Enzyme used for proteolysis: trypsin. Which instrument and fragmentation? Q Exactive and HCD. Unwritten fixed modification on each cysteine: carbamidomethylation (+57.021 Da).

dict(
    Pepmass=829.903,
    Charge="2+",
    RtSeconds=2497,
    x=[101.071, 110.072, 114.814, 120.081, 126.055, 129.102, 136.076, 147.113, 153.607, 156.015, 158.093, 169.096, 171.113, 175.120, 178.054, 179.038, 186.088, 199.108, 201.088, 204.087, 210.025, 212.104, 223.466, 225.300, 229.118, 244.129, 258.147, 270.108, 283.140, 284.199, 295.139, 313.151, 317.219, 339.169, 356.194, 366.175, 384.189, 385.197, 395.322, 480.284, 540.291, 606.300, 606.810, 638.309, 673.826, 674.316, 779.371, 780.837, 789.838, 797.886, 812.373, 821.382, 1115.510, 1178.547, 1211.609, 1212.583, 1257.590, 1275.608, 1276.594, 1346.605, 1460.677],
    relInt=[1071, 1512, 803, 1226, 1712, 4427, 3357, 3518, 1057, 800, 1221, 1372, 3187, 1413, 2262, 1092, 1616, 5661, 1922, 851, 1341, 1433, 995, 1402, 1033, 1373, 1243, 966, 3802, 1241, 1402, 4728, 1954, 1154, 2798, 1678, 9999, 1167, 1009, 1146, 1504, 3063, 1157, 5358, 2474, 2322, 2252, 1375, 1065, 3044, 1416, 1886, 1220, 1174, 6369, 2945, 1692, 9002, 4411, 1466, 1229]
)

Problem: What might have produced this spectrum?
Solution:
#1 TPNAPGM[Oxidation]LDEHYGLK, probability 0.99

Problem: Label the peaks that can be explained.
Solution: 147.113 (y1), 317.219 (y3), 480.284 (y4), 1178.547 (y10), 1275.608 (y11), 638.309 (y11^2+), 673.826 (y12^2+), 1460.677 (y13), 779.371 (y14^2+), 199.108 (b2), 313.151 (b3), 384.189 (b4), 129.102 (y1-18), 1211.609 (y11-64), 1257.590 (y11-18), 295.139 (b3-18), 366.175 (b4-18), 1115.510 (b11-64), 171.113 (a2), 356.194 (a4), 821.382 (prec-17^2+), 158.093 (internal NA-28), 169.096 (internal AP), 186.088 (internal NA), 212.104 (internal PN), 229.118 (internal LD), 283.140 (internal PNA), 110.072 (Imm-H), 136.076 (Imm-Y)

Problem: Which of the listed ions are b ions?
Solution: b2, b3 and b4.

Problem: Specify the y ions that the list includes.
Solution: y1, y3, y4, y10, y11, y12, y13 and y14.

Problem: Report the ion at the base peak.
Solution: m/z 384.189 is due to b4, that is, the first 4 residues (TPNA), charge 1+.